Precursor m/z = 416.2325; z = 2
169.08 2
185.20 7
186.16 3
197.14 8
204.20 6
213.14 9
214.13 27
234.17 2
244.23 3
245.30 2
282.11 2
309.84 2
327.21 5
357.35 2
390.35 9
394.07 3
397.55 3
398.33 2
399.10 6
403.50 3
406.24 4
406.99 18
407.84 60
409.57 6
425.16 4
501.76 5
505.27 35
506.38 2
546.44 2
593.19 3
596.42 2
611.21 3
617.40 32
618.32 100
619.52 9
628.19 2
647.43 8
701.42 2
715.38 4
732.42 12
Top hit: VNIDSVGK
Match confidence: firm
Next best: none found
Mods: none | Calculated mass: 830.4498 Da | Precursor error: +0.8 ppm | Bonds covered: 5 of 7 | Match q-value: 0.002 | Precursor neutral mass: 830.450 Da
Annotation: y2+ 204.20, y4+ 390.35, y5+ 505.27, y6+ 618.32, y6++ 309.84, y7+ 732.42, b2+ 214.13, b3+ 327.21, b6+ 628.19, y7-NH3+ 715.38, b2-NH3+ 197.14, b4-NH3+ 425.16, p-H2O++ 406.99, y5+ 13C 506.38, y6+ 13C 619.52

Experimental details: Organisms in this study: Bathymodiolus thermophilus and Bathymodiolus azoricus. Sample conditions: material: gill tissue. The protein sample was treated with trypsin for digestion. Low-resolution MS/MS; allow 0.5 m/z on fragment masses.